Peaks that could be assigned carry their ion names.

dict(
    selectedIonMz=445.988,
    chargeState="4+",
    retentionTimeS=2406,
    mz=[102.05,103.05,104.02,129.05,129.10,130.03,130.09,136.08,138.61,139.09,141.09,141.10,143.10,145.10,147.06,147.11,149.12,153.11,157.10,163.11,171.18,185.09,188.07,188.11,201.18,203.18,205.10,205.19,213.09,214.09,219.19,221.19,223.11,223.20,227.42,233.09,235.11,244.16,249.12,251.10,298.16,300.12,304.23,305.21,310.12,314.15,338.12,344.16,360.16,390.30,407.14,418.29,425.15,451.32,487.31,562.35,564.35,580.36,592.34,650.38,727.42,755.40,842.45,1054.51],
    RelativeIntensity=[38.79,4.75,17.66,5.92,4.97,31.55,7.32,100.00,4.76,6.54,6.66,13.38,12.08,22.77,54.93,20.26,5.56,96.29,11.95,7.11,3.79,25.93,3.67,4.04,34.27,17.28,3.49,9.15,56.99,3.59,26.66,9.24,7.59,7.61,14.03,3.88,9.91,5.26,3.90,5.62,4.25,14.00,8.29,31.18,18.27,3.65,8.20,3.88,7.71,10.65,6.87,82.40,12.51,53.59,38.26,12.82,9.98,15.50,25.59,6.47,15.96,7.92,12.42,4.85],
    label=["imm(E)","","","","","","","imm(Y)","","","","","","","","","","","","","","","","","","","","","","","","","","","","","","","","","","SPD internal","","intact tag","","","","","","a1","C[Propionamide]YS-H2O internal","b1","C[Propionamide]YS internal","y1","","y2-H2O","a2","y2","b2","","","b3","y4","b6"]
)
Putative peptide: [iTRAQ8plex]-IC[Propionamide]YSPDFEK[iTRAQ8plex] (prob. 0.90)
Modified residues: an iTRAQ 8-plex tag on the N-terminus, propionamide on C2 and an iTRAQ 8-plex tag on K9 | Explained intensity: 38% | Bonds covered: 7 of 8

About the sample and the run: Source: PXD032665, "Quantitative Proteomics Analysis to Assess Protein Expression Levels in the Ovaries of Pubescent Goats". The specimen is from Capra hircus. Conditions of this sample: strain: Anhui white goat; material: ovary; itraq mix: prepubertal and pubertal ovaries. Cleaved with trypsin. Recorded on Q Exactive HF.